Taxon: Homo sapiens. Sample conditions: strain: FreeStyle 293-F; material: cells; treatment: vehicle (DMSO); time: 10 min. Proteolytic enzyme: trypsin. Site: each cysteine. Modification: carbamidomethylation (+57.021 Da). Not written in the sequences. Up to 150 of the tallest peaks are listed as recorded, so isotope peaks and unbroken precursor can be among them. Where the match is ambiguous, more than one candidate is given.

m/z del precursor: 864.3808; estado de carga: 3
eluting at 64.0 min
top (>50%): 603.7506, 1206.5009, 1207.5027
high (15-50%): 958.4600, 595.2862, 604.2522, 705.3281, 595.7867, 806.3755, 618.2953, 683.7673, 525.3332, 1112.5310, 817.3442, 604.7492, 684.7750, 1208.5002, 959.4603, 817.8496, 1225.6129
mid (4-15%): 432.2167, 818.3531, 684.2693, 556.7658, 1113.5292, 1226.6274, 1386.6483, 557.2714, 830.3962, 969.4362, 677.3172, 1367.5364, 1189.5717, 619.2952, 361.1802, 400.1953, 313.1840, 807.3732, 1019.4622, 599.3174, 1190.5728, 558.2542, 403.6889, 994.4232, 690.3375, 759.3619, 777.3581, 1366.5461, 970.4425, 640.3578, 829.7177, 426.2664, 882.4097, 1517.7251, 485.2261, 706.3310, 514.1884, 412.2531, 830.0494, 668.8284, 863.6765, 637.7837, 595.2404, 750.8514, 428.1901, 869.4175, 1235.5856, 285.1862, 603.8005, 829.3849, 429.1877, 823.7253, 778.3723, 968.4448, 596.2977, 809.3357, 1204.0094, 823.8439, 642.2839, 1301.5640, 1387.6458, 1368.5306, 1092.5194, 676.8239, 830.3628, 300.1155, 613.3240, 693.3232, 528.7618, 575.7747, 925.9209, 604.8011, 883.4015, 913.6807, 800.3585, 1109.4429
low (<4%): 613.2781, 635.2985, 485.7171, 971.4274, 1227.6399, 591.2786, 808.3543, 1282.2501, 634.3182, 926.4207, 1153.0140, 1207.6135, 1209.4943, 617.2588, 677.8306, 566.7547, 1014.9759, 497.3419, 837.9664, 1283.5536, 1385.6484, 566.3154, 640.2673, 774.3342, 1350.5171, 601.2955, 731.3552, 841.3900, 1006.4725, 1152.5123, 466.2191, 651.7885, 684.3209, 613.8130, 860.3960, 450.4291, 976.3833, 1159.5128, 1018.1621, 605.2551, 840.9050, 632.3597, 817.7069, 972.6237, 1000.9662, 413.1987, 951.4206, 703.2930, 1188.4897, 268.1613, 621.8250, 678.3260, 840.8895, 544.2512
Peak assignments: 268.1613: PGL internal; 313.1840: b4; 426.2664: b5; 428.1901: PGLC internal; 497.3419: a6; 514.1884: PDWD internal; 525.3332: b6; 595.2404: y10-NH3++; 603.7506: y10++; 604.2522: y10++ isotope; 604.7492: y10++ 2nd isotope; 605.2551: y10++ 3rd isotope; 640.2673: PGLCPD internal; 640.3578: b7; 683.7673: y11++; 684.2693: y11++ isotope; 684.7750: y11++ 2nd isotope; 693.3232: y6; 817.3442: y14++; 817.8496: y14++ isotope; 818.3531: y14++ 2nd isotope; 869.4175: b9-H2O; 958.4600: b10; 959.4603: b10 isotope; 976.3833: y17++; 994.4232: y8; 1109.4429: y9; 1112.5310: b12; 1113.5292: b12 isotope; 1188.4897: y10-H2O; 1204.0094: y22++; 1206.5009: y10; 1207.5027: y10 isotope; 1207.6135: b13-H2O; 1208.5002: y10 2nd isotope; 1209.4943: y10 3rd isotope; 1225.6129: b13; 1385.6484: b14
Suggested sequence: ALGALVDSCAPGLCPDWDSWDASK
Confidence: confident
PTMs: only the fixed ones
Calculated mass: 2590.1468 Da
Intensity explained: 46%
Bonds covered: 12 of 23
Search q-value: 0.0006
Protein: Filamin-A (FLNA, P21333)
Organism: Homo sapiens
Stretches of unproven order: A1-L2, G3-A4, S8-A10, P11-G12, W17-D18, S19-K24